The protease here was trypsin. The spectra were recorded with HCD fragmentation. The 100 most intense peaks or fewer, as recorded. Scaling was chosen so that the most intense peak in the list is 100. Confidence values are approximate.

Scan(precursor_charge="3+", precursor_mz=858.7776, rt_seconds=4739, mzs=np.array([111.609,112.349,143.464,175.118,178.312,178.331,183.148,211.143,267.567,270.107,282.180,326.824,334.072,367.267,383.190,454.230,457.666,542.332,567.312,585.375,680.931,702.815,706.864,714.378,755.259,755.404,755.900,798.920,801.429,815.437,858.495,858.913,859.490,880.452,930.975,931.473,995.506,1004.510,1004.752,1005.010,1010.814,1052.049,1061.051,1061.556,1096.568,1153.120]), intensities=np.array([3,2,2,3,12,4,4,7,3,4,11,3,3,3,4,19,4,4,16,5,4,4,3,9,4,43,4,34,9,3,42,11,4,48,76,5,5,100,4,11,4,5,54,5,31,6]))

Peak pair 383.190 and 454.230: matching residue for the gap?
Taking the difference yields 71.040, in agreement with alanine (A), residue mass 71.037.

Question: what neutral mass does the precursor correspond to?
Using (m/z − 1.00728) × 3, the mass is 2573.311 Da.

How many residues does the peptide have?
Length: 24 residues.

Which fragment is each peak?
y1 175.12, int PL-28 183.15, int PL 211.14, b3 270.11, int PLA 282.18, b4 383.19, b5 454.23, int PLALF 542.33, b6 567.31, y5 585.38, y13^2 706.86, b7 714.38, y14^2 755.40, y14^2 M+1 755.90, y15^2 798.92, y22^3 801.43, b8 815.44, y16^2 880.45, b18^2 930.98, b18^2 M+1 931.47, y18-18^2 995.51, y18^2 1004.51, y18^2 M+1 1005.01, y19-18^2 1052.05, y19^2 1061.05, y19^2 M+1 1061.56, y20^2 1096.57, y21^2 1153.12

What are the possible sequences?
1) GDPLALFTYSPPSSSSRPEPLTVR 99%